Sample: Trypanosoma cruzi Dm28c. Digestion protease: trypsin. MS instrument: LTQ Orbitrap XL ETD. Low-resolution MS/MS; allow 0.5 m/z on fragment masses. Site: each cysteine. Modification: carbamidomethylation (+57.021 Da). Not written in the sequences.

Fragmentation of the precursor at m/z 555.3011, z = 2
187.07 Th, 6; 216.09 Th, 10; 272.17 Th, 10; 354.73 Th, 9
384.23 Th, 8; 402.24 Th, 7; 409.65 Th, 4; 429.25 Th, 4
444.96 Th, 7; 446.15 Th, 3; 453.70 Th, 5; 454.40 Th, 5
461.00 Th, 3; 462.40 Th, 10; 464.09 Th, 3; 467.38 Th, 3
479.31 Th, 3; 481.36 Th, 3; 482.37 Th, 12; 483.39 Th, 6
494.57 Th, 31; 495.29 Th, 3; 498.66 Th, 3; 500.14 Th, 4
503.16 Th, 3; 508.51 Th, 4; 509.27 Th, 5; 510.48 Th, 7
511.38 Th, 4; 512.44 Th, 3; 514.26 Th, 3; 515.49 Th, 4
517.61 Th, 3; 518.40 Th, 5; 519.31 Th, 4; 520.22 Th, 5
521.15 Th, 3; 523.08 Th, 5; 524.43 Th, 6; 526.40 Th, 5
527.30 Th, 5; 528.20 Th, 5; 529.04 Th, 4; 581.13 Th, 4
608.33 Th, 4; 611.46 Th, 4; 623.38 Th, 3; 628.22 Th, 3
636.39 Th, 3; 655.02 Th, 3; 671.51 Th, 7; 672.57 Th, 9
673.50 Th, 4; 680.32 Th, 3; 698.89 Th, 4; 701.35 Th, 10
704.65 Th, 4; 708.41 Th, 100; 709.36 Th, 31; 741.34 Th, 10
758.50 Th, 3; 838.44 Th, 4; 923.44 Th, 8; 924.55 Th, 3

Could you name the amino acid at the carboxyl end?
Arginine, symbol R.

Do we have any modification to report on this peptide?
No modifications to list.

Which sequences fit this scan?
SVSQPEPLPR - very high, 99%

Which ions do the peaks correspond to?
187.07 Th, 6 b2; 216.09 Th, 10 none; 272.17 Th, 10 y2; 354.73 Th, 9 y6²⁺
384.23 Th, 8 b4-H2O; 402.24 Th, 7 b4; 409.65 Th, 4 none; 429.25 Th, 4 none
444.96 Th, 7 none; 446.15 Th, 3 none; 453.70 Th, 5 none; 454.40 Th, 5 none
461.00 Th, 3 none; 462.40 Th, 10 y8²⁺; 464.09 Th, 3 none; 467.38 Th, 3 none
479.31 Th, 3 none; 481.36 Th, 3 none; 482.37 Th, 12 y4; 483.39 Th, 6 none
494.57 Th, 31 none; 495.29 Th, 3 none; 498.66 Th, 3 none; 500.14 Th, 4 none
503.16 Th, 3 none; 508.51 Th, 4 none; 509.27 Th, 5 none; 510.48 Th, 7 none
511.38 Th, 4 none; 512.44 Th, 3 none; 514.26 Th, 3 none; 515.49 Th, 4 none
517.61 Th, 3 none; 518.40 Th, 5 none; 519.31 Th, 4 none; 520.22 Th, 5 none
521.15 Th, 3 none; 523.08 Th, 5 none; 524.43 Th, 6 none; 526.40 Th, 5 none
527.30 Th, 5 none; 528.20 Th, 5 none; 529.04 Th, 4 none; 581.13 Th, 4 none
608.33 Th, 4 none; 611.46 Th, 4 none; 623.38 Th, 3 none; 628.22 Th, 3 b6
636.39 Th, 3 none; 655.02 Th, 3 none; 671.51 Th, 7 none; 672.57 Th, 9 none
673.50 Th, 4 none; 680.32 Th, 3 none; 698.89 Th, 4 none; 701.35 Th, 10 none
704.65 Th, 4 none; 708.41 Th, 100 y6; 709.36 Th, 31 y6 13C; 741.34 Th, 10 none
758.50 Th, 3 none; 838.44 Th, 4 b8; 923.44 Th, 8 y8; 924.55 Th, 3 y8 13C

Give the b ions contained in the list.
b2, b4, b6 and b8.

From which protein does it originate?
Calpain-like cysteine peptidase (TCDM_06949, V5BK17), residues 399 to 408.

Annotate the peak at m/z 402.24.
For m/z 402.24, the assignment is b4: the first 4 residues (SVSQ), charge 1+.

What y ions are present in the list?
y2, y4, y6 and y8.